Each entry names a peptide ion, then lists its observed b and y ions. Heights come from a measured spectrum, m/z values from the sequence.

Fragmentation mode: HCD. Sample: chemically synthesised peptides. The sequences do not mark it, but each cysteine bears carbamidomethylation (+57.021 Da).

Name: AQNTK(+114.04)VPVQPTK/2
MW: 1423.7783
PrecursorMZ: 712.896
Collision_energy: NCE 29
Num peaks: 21
147.113 5 y1
200.103 30 b2
248.160 4 y2
314.146 10 b3
345.213 61 y3
415.194 7 b4
473.272 8 y4
505.803 2 y8++
556.327 7 y9++
572.340 2 y5
613.349 7 y10++
657.331 8 b5
669.393 100 y6
677.378 1 y11++
756.400 18 b6
768.461 37 y7
952.521 3 b8
1010.599 15 y8
1080.580 8 b9
1111.647 12 y9
1225.690 15 y10

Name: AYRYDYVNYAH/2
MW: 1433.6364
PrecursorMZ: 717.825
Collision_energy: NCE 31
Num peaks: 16
156.077 100 y1
227.114 23 y2
235.108 2 b2
390.177 6 y3
391.209 2 b3
504.220 2 y4
523.241 3 b8++
603.289 1 y5
604.772 2 b9++
669.299 11 b5
766.352 2 y6
832.362 7 b6
931.431 8 b7
1045.474 20 b8
1208.537 11 b9
1279.574 24 b10

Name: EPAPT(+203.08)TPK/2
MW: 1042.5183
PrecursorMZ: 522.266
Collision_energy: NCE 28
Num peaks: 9
147.113 42 y1
227.103 8 b2
244.166 97 y2
345.213 35 y3
373.700 60 y5++
457.745 44 y7++
649.340 9 y4
746.393 100 y5
817.430 60 y6

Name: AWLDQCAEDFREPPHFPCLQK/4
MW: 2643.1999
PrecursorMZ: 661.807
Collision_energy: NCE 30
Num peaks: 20
147.113 18 y1
258.124 85 b2
519.266 3 y12+++
562.289 27 y9++
624.302 9 y15+++
645.339 30 y5
677.645 14 y16+++
720.331 19 y17+++
752.991 4 b18+++
758.674 70 y18+++
778.396 19 y12++
790.686 12 b19+++
792.407 16 y6
796.368 100 y19+++
835.909 12 y13++
858.378 7 b14++
900.430 15 y14++
935.949 32 y15++
1015.964 47 y16++
1137.507 16 y18++

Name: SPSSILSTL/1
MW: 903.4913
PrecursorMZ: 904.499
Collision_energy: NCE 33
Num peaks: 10
132.102 2 y1
185.092 55 b2
233.150 12 y2
272.124 55 b3
320.182 8 y3
359.156 100 b4
433.266 2 y4
472.240 86 b5
585.324 39 b6
672.356 10 b7

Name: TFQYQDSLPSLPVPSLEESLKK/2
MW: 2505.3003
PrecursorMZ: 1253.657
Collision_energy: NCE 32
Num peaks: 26
147.113 2 y1
249.123 9 b2
275.208 5 y2
377.182 30 b3
388.292 3 y3
475.324 6 y4
540.245 13 b4
604.366 6 y5
613.853 2 y11++
668.304 5 b5
733.409 6 y6
762.438 2 y14++
783.331 8 b6
846.493 3 y7
870.363 9 b7
933.525 3 y8
983.447 12 b8
1030.578 73 y9
1065.570 2 y19++
1226.699 70 y11
1280.616 4 b11
1339.783 7 y12
1426.815 7 y13
1523.868 100 y14
1636.952 8 y15
1839.011 5 y17

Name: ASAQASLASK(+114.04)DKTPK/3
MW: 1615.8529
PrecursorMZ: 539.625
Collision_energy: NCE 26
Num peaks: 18
159.076 21 b2
230.114 1 b3
244.166 6 y2
345.213 2 y3
358.172 6 b4
429.209 3 b5
459.256 3 y7++
473.308 4 y4
494.775 6 y8++
551.317 7 y9++
594.833 37 y10++
630.351 87 y11++
694.381 59 y12++
729.899 100 y13++
773.415 38 y14++
787.394 1 b9
917.505 2 y7
988.542 2 y8

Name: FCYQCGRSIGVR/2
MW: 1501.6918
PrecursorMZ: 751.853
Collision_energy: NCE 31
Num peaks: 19
175.119 100 y1
308.106 84 b2
331.209 22 y3
444.293 10 y4
452.743 5 y8++
471.170 13 b3
516.772 10 y9++
530.210 3 b8++
531.325 30 y5
598.304 26 y10++
599.228 8 b4
615.263 4 b10++
678.319 14 y11++
759.259 7 b5
972.381 11 b7
1059.413 6 b8
1172.498 13 b9
1229.519 9 b10
1328.587 34 b11